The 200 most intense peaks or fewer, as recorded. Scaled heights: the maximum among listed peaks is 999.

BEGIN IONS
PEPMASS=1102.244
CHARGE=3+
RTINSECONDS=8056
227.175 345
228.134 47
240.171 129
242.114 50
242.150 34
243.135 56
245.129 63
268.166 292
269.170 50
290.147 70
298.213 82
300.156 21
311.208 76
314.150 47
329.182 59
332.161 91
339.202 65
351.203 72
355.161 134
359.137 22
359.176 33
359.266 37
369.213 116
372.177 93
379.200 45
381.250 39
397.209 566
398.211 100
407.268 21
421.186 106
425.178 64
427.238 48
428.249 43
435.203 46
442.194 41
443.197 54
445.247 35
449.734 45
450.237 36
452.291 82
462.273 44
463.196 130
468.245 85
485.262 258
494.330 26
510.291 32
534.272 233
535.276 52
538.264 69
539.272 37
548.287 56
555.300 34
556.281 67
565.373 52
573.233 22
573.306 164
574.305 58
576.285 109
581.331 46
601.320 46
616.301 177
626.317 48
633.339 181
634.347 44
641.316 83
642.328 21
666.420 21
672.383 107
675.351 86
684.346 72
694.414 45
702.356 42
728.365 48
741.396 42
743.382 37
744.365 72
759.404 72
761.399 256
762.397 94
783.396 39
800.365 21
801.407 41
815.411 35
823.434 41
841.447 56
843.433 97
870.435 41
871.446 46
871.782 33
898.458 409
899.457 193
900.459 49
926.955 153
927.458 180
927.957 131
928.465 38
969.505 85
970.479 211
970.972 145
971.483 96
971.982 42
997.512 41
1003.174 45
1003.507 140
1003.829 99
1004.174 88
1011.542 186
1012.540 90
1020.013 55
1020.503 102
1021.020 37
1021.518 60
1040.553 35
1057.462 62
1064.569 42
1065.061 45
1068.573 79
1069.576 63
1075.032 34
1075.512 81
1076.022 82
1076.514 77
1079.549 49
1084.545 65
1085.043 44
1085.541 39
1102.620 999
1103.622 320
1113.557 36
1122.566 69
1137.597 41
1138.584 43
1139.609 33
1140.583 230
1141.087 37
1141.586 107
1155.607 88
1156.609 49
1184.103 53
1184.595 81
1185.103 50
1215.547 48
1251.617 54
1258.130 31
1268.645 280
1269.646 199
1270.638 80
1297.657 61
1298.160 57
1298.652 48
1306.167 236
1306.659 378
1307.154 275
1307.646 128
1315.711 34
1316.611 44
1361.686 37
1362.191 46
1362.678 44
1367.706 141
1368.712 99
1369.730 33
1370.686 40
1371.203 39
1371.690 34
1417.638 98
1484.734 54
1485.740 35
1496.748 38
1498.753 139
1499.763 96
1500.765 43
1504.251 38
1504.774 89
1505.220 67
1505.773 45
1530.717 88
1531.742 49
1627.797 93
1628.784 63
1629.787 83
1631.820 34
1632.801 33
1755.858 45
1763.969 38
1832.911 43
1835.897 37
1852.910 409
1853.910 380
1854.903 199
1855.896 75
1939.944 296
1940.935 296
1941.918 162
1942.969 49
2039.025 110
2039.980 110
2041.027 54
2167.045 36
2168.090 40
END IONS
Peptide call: ILAPGIEPFSLQVSPQEMVQEIHQVLMDR
Certainty: high, 99%
Next best: -
Mods: none | Calculated monoisotopic mass: 3303.6996 Da | Intensity explained: 59% | Taxon: Mus musculus | Observed mass: 3303.710 Da | Order not shown by the fragments: P4-G5, P8-F9, S10-Q12, D28-R29
Assignments: 227.175 b2 | 228.134 internal QV | 242.150 internal LQ | 243.135 internal IE | 245.129 internal PF | 268.166 internal PGI | 269.170 internal PGI iso1 | 290.147 y2 | 298.213 b3 | 300.156 internal GIE | 314.150 internal PFS-H2O | 329.182 internal SLQ | 332.161 internal PFS | 339.202 internal LAPG | 355.161 internal PQE | 359.176 internal MVQ | 397.209 internal PGIE | 398.211 internal PGIE iso1 | 421.186 y3 | 428.249 internal SLQV | 442.194 internal SPQE | 445.247 internal PFSL | 449.734 y7++ | 450.237 y7++ iso1 | 452.291 b5 | 534.272 y4 | 535.276 y4 iso1 | 565.373 b6 | 573.306 internal PFSLQ | 574.305 internal PFSLQ iso1 | 626.317 y10-NH3++ | 633.339 y5 | 634.347 y5 iso1 | 666.420 a7 | 675.351 y11-H2O++ | 694.414 b7 | 743.382 y6-H2O | 744.365 y6-NH3 | 761.399 y6 | 762.397 y6 iso1 | 898.458 y7 | 899.457 y7 iso1 | 900.459 y7 iso2 | 926.955 y15++ | 927.458 y15++ iso1 | 927.957 y15++ iso2 | 928.465 y15++ iso3 | 970.479 y16++ | 970.972 y16++ iso1 | 971.483 y16++ iso2 | 971.982 y16++ iso3 | 1003.174 y26+++ | 1003.507 y26+++ iso1 | 1011.542 y8 | 1012.540 y8 iso1 | 1020.013 y17++ | 1075.032 y18-H2O++ | 1122.566 y9-H2O | 1140.583 y9 | 1141.586 y9 iso1 | 1184.103 y20++ | 1184.595 y20++ iso1 | 1185.103 y20++ iso2 | 1251.617 y10-NH3 | 1268.645 y10 | 1269.646 y10 iso1 | 1297.657 y22-NH3++ | 1298.160 y22-NH3++ iso1 | 1298.652 y22-NH3++ iso2 | 1306.167 y22++ | 1306.659 y22++ iso1 | 1307.154 y22++ iso2 | 1307.646 y22++ iso3 | 1361.686 y23-H2O++ | 1362.191 y23-H2O++ iso1 | 1367.706 y11 | 1368.712 y11 iso1 | 1370.686 y23++ | 1498.753 y12 | 1499.763 y12 iso1 | 1500.765 y12 iso2 | 1504.251 y26++ | 1627.797 y13 | 1755.858 y14 | 1835.897 y15-NH3 | 1852.910 y15 | 1853.910 y15 iso1 | 1854.903 y15 iso2 | 1855.896 y15 iso3 | 1939.944 y16 | 1940.935 y16 iso1 | 2039.025 y17

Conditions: Sample organism: Mus musculus. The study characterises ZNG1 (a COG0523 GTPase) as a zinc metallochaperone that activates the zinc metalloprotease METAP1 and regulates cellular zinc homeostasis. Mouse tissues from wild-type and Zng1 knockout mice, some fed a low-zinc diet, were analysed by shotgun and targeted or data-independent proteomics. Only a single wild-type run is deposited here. Experimental condition: genotype: wild type. The protein sample was treated with trypsin for digestion. Frag. method: HCD.